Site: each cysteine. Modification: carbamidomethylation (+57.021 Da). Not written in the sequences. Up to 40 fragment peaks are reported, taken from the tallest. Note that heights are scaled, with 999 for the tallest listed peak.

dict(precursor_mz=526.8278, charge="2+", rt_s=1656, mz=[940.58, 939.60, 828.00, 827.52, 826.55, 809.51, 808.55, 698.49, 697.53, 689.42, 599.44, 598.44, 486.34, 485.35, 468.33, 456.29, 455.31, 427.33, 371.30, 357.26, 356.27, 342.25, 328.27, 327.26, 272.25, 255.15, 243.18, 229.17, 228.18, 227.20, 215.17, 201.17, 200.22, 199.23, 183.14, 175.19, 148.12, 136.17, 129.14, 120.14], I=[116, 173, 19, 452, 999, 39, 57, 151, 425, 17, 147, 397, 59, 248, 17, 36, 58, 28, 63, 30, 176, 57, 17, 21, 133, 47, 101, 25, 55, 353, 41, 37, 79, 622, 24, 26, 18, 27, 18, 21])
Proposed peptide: ILEVINVPR [99%]
Matched intensity: 90% | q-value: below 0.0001 | Species: Nitrosopumilus maritimus
Matched peaks:
826.55 → y7
199.23 → a2
827.52 → y7 13C
697.53 → y6
598.44 → y5
227.20 → b2
485.35 → y4
356.27 → b3
939.60 → y8
698.49 → y6 13C
599.44 → y5 13C
272.25 → y2
940.58 → y8 13C
243.18 → y4^2
371.30 → y3
486.34 → y4 13C
455.31 → b4
808.55 → y7-H2O
255.15 → y2-NH3
357.26 → b3 13C
427.33 → a4
175.19 → y1
468.33 → y4-NH3

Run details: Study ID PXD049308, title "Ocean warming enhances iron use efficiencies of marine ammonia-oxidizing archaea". Biological source: Nitrosopumilus maritimus SCM1. Peptides were generated by digestion with trypsin. The spectra were recorded on Orbitrap Fusion. Fragments were measured at unit resolution, so match them within 0.5 m/z.